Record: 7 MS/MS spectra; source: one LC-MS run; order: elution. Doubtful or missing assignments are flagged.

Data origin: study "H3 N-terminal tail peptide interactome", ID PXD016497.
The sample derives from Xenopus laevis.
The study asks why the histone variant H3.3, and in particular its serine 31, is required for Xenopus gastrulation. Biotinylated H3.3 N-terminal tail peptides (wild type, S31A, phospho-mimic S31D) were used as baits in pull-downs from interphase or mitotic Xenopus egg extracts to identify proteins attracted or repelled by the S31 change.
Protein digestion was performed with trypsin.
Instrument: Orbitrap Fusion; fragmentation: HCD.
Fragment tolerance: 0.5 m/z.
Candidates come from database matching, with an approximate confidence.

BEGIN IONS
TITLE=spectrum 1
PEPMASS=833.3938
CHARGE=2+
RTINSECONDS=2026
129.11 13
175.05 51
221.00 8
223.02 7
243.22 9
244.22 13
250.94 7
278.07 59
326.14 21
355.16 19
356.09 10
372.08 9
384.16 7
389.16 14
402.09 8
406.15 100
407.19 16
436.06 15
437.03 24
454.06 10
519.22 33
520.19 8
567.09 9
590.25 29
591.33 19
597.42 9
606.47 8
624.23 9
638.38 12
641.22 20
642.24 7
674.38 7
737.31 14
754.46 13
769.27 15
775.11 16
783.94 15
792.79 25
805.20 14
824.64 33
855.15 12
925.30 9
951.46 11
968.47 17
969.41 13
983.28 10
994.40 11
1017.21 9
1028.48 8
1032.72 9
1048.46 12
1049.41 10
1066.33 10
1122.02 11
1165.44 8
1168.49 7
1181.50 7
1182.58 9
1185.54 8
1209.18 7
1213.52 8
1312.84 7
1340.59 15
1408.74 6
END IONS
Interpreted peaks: no ion series assigned
Top hit: no peptide assigned
Neutral mass: 1664.773 Da

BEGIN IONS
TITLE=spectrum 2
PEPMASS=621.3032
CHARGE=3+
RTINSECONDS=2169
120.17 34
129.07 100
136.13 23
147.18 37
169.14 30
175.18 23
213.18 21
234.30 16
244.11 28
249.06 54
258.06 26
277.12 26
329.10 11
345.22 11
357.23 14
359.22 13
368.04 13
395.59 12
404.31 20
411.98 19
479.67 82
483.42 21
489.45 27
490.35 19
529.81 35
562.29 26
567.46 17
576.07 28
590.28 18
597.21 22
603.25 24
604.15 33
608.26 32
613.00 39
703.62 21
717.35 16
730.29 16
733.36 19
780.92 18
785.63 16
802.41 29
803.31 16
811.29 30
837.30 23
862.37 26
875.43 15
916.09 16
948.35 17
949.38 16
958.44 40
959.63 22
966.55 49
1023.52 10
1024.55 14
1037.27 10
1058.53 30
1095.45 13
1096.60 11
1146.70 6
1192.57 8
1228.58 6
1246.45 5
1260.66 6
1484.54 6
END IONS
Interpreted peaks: no ion series assigned
Top hit: none found
Neutral mass: 1860.888 Da

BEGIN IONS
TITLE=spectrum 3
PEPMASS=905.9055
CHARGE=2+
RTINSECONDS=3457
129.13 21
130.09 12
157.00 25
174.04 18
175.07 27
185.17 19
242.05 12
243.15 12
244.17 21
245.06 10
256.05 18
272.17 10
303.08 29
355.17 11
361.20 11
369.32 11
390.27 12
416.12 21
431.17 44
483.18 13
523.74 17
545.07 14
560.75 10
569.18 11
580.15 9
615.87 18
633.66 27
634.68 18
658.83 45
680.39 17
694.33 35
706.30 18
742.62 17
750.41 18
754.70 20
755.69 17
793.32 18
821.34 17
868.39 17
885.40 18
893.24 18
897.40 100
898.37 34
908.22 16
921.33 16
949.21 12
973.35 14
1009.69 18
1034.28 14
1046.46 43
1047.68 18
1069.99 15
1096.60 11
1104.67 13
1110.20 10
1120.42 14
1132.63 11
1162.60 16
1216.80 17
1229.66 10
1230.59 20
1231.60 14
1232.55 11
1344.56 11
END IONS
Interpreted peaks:
175.07: y1 +R
390.27: y3 +QS
431.17: y7++
174.04: b1 +(ac)-M
303.08: b2 +E
416.12: b3 +L
545.07: b4 +E
821.34: b6 +EF
157.00: y1-H2O
244.17: y2-H2O
973.35: y8-NH3
1120.42: y9-NH3
658.83: b10-H2O++
793.32: a6
Top hit: (ac)-MELEEFERNNSQSR - 0.90
Precursor mass error: +0.7 ppm; Protein's organism: Xenopus laevis; Neutral mass: 1809.796 Da

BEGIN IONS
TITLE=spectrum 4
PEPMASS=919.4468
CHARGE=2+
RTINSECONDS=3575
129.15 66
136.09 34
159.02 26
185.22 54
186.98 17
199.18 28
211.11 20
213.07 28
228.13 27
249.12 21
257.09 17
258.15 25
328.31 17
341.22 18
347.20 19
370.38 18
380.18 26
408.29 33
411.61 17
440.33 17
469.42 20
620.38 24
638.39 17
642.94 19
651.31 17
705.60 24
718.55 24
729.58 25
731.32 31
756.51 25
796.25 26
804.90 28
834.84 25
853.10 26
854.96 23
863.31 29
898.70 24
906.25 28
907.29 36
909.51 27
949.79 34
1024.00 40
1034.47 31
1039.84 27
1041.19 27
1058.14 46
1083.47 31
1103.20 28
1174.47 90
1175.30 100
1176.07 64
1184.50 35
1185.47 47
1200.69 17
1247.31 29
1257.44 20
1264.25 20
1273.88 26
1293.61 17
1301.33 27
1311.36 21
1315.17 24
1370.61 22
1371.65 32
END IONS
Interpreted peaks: no ion series assigned
Top hit: unknown
Neutral mass: 1836.879 Da

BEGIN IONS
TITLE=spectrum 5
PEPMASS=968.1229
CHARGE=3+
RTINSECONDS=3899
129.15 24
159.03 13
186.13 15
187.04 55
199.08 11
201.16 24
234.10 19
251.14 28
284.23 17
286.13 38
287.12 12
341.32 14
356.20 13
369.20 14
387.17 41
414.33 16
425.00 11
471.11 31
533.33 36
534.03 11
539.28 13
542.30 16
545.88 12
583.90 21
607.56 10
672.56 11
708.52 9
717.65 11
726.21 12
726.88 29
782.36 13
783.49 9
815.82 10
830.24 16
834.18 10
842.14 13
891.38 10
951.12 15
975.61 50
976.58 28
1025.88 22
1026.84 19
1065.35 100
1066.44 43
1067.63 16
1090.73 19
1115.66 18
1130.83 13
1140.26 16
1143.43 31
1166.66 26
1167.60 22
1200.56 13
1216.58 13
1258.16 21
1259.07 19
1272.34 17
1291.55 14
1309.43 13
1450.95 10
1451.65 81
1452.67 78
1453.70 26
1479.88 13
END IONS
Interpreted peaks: no ion series assigned
Top hit: unknown
Neutral mass: 2901.347 Da

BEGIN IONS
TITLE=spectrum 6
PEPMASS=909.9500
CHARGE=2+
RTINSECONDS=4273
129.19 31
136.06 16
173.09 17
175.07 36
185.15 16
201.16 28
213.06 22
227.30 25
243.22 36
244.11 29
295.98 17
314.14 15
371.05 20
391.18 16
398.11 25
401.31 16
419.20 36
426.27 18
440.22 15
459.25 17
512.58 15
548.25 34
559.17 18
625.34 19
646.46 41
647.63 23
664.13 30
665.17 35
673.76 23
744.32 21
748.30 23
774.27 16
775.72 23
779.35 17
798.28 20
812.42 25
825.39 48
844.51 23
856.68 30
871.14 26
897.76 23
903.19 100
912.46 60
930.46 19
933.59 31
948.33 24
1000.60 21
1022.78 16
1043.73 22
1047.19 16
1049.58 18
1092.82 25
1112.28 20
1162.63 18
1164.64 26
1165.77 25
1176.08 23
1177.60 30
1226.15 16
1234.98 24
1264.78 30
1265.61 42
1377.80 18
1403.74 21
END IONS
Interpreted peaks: no ion series assigned
Top hit: unassigned
Neutral mass: 1817.885 Da

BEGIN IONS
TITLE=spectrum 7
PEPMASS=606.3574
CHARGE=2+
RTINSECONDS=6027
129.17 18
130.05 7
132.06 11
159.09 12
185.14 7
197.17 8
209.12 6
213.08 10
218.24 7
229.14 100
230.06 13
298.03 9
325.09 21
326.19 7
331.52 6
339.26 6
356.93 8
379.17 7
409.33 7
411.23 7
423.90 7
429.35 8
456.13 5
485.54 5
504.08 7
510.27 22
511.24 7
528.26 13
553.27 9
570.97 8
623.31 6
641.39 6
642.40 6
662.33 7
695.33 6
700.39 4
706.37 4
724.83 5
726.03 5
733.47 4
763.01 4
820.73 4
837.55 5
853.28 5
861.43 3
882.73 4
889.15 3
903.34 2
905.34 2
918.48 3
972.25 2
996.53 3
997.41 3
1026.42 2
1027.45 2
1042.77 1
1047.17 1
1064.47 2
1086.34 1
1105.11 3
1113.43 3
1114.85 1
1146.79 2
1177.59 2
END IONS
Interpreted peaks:
132.06: y1 +I
229.14: y2 +P
456.13: y4 +VQ
553.27: y5 +P
213.08: b2 +VL
528.26: b5 +TIT
409.33: b4-H2O
510.27: b5-H2O
641.39: b6-H2O
837.55: b8-H2O
185.14: a2
511.24: b5-H2O iso1
Top hit: VLTITMPVQPI - 0.98
Precursor mass error: +0.6 ppm; Protein's organism: Xenopus laevis; Neutral mass: 1210.700 Da